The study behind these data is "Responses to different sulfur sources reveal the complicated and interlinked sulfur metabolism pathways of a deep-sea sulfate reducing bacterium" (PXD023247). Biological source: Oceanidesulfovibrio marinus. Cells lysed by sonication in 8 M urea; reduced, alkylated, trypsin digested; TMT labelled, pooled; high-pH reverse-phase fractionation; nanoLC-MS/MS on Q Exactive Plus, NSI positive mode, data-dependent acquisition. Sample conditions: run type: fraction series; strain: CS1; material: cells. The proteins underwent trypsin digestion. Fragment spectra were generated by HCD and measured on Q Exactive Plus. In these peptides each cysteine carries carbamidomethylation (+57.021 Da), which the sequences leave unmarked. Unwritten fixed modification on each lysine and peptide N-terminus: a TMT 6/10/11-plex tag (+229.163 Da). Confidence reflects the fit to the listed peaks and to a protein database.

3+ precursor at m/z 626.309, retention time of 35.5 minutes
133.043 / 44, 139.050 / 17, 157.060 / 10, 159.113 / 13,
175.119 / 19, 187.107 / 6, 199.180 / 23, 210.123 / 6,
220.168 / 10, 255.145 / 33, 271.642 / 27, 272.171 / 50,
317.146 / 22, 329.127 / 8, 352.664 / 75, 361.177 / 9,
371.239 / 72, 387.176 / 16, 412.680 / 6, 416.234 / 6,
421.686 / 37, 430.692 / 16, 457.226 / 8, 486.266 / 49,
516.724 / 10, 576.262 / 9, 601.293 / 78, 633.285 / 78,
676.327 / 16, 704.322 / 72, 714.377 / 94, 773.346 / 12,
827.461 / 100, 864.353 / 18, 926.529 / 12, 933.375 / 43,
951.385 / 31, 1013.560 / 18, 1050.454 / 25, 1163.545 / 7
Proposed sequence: GECGACSVLIDDVPR, very high, 99%
Mods: only the fixed ones
Monoisotopic mass: 1875.9022 Da
Explained intensity: 75%
Neutral mass: 1875.905 Da
Residues the ladder does not order: G1-E2
Fragment assignments: [(175.119, "y1"), (272.171, "y2"), (371.239, "y3"), (486.266, "y4"), (601.293, "y5"), (714.377, "y6"), (827.461, "y7"), (926.529, "y8"), (1013.560, "y9"), (416.234, "b2"), (576.262, "b3"), (633.285, "b4"), (704.322, "b5"), (864.353, "b6"), (951.385, "b7"), (1050.454, "b8"), (1163.545, "b9"), (255.145, "y2-NH3"), (933.375, "b7-H2O"), (676.327, "a5"), (159.113, "int. SV-CO"), (187.107, "int. SV"), (457.226, "int. LIDD"), (133.043, "Imm-C(cam)")]